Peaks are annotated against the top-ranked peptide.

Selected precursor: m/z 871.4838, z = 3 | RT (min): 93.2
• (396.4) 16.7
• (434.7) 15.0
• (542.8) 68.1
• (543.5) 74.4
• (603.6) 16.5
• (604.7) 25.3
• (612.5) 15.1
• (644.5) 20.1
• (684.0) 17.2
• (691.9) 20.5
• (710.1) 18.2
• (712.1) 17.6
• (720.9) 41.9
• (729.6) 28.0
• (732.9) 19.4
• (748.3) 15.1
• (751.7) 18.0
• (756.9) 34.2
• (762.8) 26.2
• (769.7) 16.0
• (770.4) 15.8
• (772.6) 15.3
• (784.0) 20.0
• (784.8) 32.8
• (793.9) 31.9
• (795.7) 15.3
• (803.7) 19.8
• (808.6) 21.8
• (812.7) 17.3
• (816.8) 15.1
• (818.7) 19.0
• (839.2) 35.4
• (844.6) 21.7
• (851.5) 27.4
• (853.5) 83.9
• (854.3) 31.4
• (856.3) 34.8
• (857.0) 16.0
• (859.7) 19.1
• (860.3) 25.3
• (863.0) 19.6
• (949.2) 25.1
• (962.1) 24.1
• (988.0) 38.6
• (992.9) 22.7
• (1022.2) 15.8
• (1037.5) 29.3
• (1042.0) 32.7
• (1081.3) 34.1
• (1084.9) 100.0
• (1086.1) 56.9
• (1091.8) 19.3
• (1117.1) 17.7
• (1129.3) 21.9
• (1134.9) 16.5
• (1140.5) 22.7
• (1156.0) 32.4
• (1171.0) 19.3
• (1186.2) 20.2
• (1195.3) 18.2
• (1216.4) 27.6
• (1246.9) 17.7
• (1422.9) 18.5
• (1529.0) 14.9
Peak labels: -
Suggested sequence: not identified

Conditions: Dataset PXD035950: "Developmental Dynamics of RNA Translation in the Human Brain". Sample origin: Homo sapiens. Recorded for this sample: material: neurons. Digest: trypsin. The instrument was LTQ Orbitrap Velos, and the fragmentation method was CID. Fragments were measured at unit resolution, so match them within 0.5 m/z.